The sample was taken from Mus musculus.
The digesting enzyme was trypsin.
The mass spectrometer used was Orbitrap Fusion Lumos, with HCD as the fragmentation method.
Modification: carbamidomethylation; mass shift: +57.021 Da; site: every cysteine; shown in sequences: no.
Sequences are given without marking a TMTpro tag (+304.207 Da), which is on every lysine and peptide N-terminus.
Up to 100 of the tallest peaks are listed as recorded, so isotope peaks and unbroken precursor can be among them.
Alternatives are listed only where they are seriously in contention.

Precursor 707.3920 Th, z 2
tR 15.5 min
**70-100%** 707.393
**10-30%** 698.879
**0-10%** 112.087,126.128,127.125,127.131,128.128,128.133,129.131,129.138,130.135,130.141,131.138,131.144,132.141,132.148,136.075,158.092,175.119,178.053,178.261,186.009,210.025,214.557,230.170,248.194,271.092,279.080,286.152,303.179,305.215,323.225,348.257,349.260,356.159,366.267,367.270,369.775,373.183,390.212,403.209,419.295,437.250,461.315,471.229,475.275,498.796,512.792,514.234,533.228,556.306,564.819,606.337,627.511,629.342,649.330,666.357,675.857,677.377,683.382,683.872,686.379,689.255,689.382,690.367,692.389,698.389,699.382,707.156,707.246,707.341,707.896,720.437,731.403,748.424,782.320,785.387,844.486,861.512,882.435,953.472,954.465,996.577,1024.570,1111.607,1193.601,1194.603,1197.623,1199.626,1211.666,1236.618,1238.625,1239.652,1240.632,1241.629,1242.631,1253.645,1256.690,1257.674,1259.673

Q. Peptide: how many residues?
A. Its length is 9 residues.

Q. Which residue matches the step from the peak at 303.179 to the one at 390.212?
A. gap=87.033; residue=serine (S); residue mass=87.032

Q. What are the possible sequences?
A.
  RASEIYSQR, 0.99

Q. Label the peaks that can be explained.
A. 112.087 R-NH3 immonium, 126.128 reporter, 127.125 reporter, 127.131 reporter, 128.128 reporter, 128.133 reporter, 129.131 reporter, 129.138 reporter, 130.135 reporter, 130.141 reporter, 131.138 reporter, 131.144 reporter, 132.141 reporter, 132.148 reporter, 136.075 Y immonium, 158.092 y1-NH3, 175.119 y1, 286.152 y2-NH3, 303.179 y2, 305.215 whole tag, 373.183 y3-NH3, 390.212 y3, 461.315 b1, 512.792 b6++, 556.306 b7++, 649.330 y5-NH3, 666.357 y5, 698.389 precursor-H2O++, 698.879 precursor-NH3++, 699.382 precursor-NH3++ isotope, 707.393 precursor++, 707.896 precursor++ isotope, 720.437 a4, 731.403 b4-NH3, 748.424 b4, 844.486 b5-NH3, 861.512 b5, 882.435 y7, 953.472 y8, 996.577 a6, 1024.570 b6, 1111.607 b7, 1211.666 a8, 1239.652 b8